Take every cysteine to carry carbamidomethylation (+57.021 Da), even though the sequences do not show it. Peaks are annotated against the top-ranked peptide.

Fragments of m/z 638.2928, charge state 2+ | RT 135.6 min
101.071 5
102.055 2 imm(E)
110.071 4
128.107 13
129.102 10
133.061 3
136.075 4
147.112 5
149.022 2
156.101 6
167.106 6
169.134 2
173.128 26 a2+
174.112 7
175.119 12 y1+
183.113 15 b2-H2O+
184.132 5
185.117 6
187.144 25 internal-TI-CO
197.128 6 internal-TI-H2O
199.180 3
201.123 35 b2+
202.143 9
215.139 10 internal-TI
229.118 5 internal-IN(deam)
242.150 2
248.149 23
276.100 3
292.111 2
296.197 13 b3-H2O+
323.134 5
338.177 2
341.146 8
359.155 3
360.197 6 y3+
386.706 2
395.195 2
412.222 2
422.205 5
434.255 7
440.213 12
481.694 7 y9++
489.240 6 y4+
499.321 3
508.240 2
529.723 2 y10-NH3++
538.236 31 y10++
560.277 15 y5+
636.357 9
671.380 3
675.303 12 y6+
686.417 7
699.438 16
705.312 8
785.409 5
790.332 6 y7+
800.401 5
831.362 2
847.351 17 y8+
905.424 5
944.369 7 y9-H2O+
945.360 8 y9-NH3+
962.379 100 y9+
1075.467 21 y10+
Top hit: VTIN(deam)GDDAENAR
Match probability: 0.99
Alternatives: none
Mass error: -2.2 ppm | Cleavages seen: 9 of 11 | Source protein: ADP-sugar pyrophosphatase (NUDT5, Q9UKK9) | Location: 146-157 | Protein's organism: Homo sapiens | Observed mass: 1274.571 Da | Order taken from the database: V1-T2, N10-A11

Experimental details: The origin of the sample is Homo sapiens. Fragmentation method: HCD.